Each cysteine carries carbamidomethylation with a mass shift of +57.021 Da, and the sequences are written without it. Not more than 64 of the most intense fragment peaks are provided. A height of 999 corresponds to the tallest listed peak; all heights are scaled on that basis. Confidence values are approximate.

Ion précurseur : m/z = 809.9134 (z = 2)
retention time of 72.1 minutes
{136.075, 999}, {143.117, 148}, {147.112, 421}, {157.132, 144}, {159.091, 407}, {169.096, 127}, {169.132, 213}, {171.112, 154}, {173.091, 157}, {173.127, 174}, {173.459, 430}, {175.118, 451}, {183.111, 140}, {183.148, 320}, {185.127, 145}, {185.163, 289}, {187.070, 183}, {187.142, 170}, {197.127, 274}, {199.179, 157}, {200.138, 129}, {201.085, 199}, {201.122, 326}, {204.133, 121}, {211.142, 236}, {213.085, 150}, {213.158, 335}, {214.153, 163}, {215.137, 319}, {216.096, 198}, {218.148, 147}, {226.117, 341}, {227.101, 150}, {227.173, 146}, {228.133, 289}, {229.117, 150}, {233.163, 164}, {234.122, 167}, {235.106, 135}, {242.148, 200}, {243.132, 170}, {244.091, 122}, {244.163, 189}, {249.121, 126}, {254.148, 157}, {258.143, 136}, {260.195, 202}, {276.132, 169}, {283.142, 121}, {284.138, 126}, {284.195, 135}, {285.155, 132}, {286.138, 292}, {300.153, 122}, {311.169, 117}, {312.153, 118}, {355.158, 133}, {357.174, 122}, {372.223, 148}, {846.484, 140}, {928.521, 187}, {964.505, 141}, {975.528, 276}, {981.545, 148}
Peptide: GDVDGSIEALSDSLIK, probable
Modifications: none | Monoisotopic mass: 1617.8097 Da | Mass error: +1.5 ppm | Explained intensity: 8% | Cleavages seen: 4 of 15 | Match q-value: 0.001 | Neutral mass: 1617.812 Da | Order not fixed by the main ion series: G1-I7, A9-L14
Interpreted peaks:
{136.075, 999} "n/a", {143.117, 148} "n/a", {147.112, 421} "y1", {157.132, 144} "n/a", {159.091, 407} "n/a", {169.096, 127} "n/a", {169.132, 213} "n/a", {171.112, 154} "n/a", {173.091, 157} "n/a", {173.127, 174} "n/a", {173.459, 430} "n/a", {175.118, 451} "n/a", {183.111, 140} "n/a", {183.148, 320} "n/a", {185.127, 145} "n/a", {185.163, 289} "n/a", {187.070, 183} "n/a", {187.142, 170} "n/a", {197.127, 274} "n/a", {199.179, 157} "n/a", {200.138, 129} "n/a", {201.085, 199} "n/a", {201.122, 326} "n/a", {204.133, 121} "n/a", {211.142, 236} "n/a", {213.085, 150} "n/a", {213.158, 335} "n/a", {214.153, 163} "n/a", {215.137, 319} "n/a", {216.096, 198} "n/a", {218.148, 147} "n/a", {226.117, 341} "n/a", {227.101, 150} "n/a", {227.173, 146} "n/a", {228.133, 289} "n/a", {229.117, 150} "n/a", {233.163, 164} "n/a", {234.122, 167} "n/a", {235.106, 135} "n/a", {242.148, 200} "n/a", {243.132, 170} "n/a", {244.091, 122} "n/a", {244.163, 189} "n/a", {249.121, 126} "n/a", {254.148, 157} "n/a", {258.143, 136} "n/a", {260.195, 202} "y2", {276.132, 169} "n/a", {283.142, 121} "n/a", {284.138, 126} "n/a", {284.195, 135} "n/a", {285.155, 132} "n/a", {286.138, 292} "n/a", {300.153, 122} "n/a", {311.169, 117} "n/a", {312.153, 118} "n/a", {355.158, 133} "n/a", {357.174, 122} "n/a", {372.223, 148} "n/a", {846.484, 140} "y8", {928.521, 187} "n/a", {964.505, 141} "n/a", {975.528, 276} "y9", {981.545, 148} "n/a"

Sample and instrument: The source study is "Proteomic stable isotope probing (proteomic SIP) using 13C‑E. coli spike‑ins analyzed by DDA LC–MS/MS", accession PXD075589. Benchmarking of proteomic stable isotope probing: peptides from E. coli grown with defined 13C enrichment (2%, 5%, 50%) were spiked into mouse fecal microbiome peptides at 10:1 or 100:1 ratios, in triplicate. The aim was to assess detection and atom% quantification of labeled peptides in a complex community background. Sample conditions: organism: mouse gut microbiome with Escherichia coli spike-in; material: feces peptides spiked with E. coli peptides; treatment: 13C-labeled E. coli peptide spike-in; dose: 50 atom% 13C. Digest: trypsin. Instrument and fragmentation method: Orbitrap Fusion, HCD.